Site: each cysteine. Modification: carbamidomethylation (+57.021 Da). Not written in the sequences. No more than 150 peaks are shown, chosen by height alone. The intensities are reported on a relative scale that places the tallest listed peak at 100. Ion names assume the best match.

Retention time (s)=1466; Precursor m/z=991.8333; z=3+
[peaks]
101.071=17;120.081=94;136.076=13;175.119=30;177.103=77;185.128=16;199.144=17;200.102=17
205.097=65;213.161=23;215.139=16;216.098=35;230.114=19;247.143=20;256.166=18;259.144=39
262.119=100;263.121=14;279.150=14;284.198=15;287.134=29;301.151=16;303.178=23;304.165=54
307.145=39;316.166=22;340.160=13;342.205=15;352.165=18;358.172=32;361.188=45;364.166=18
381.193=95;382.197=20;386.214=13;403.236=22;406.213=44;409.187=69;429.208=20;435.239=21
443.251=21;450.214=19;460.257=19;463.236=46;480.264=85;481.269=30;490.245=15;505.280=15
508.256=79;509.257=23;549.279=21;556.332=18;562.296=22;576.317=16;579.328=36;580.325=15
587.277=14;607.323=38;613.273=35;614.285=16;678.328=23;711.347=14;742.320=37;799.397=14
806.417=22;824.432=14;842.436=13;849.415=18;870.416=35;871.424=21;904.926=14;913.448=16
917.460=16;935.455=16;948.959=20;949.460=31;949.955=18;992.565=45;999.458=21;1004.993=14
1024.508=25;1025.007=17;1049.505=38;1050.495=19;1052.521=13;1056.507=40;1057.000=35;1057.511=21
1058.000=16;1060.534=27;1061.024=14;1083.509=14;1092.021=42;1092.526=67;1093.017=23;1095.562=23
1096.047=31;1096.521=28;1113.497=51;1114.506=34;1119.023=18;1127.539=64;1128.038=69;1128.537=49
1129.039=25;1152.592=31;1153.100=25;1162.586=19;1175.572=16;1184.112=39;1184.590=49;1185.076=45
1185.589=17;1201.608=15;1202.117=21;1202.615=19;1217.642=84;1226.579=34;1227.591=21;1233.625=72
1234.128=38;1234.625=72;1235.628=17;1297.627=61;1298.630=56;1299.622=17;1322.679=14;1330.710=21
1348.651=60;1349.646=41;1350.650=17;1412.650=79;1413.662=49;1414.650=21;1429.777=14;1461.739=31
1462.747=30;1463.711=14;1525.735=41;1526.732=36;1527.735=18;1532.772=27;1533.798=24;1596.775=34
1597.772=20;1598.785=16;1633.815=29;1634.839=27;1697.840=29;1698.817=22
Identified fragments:
y1 +R: 175.12
y2 +Q: 303.18
y3 +M[+15.9949]: 450.21
y4 +Y: 613.27
y4(2+): 307.15
y5 +E: 742.32
y6 +K: 870.42
y7 +E: 999.46
y8 +N: 1113.50
y9 +L: 1226.58
y10 +A: 1297.63
y11 +D: 1412.65
y12 +I: 1525.74
y13 +A: 1596.78
y14(2+) +T: 849.42
y15(2+) +Q: 913.45
y16(2+) +A: 948.96
y18(2+) +SQ: 1056.51
y19(2+) +A: 1092.02
y20(2+) +A: 1127.54
y22(2+) +VI: 1233.63
b2 +GF: 205.10
b3 +G: 262.12
b4 +F: 409.19
b5 +V: 508.26
b6 +V: 607.32
y3-CH4SO: 386.21
y4-CH4SO: 549.28
y6-CH4SO: 806.42
y7-CH4SO: 935.46
y8-CH4SO: 1049.51
y9-CH4SO: 1162.59
y11-CH4SO: 1348.65
y12-CH4SO: 1461.74
y13-CH4SO: 1532.77
y14-CH4SO: 1633.82
y15-NH3(2+): 904.93
y18-CH4SO(2+): 1024.51
y19-NH3(2+): 1083.51
y20-NH3(2+): 1119.02
y21-NH3(2+): 1175.57
b5-H2O: 490.25
a2: 177.10
a4: 381.19
a5: 480.26
a6: 579.33
int. IA: 185.13
int. VV: 199.14
int. QA: 200.10
int. VI: 213.16
int. SQ: 216.10
int. QT: 230.11
int. FV: 247.14
int. IAA: 256.17
int. VIA: 284.20
int. ASQ: 287.13
int. AQT: 301.15
int. GFV: 304.17
int. FGF: 352.17
int. AASQ: 358.17
int. GFVV: 403.24
int. QAQT: 429.21
Imm-Q: 101.07
Imm-F: 120.08
Imm-Y: 136.08
b3 M+1: 263.12
a4 M+1: 382.20
a5 M+1: 481.27
b5 M+1: 509.26
y6 M+1: 871.42
y16(2+) M+1: 949.46
y16(2+) M+2: 949.96
y18-CH4SO(2+) M+1: 1025.01
y18(2+) M+1: 1057.00
y19(2+) M+1: 1092.53
y8 M+1: 1114.51
y20(2+) M+1: 1128.04
y20(2+) M+2: 1128.54
y20(2+) M+3: 1129.04
y9 M+1: 1227.59
y22(2+) M+1: 1234.13
y22(2+) M+2: 1234.63
y10 M+1: 1298.63
y11-CH4SO M+1: 1349.65
y11-CH4SO M+2: 1350.65
y11 M+1: 1413.66
y12-CH4SO M+1: 1462.75
y12 M+1: 1526.73
y12 M+2: 1527.74
y13 M+1: 1597.77
y13 M+2: 1598.79
Assignment: GFGFVVIAASQAQTAIDALNEKEYM[+15.9949]QR
Confidence: confident
Molecular formula: C131H205N35O42S
Calculated monoisotopic mass: 2972.4702 Da
Intensity explained: 70%
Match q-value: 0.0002

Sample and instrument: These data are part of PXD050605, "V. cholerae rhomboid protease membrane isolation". The sample material stems from Vibrio cholerae O1 biovar El Tor str. N16961. Sample conditions: strain: N16961; material: membrane fraction; fraction: gel band 10. Digestion enzyme: trypsin. Mass spectrometer: Orbitrap Fusion Lumos.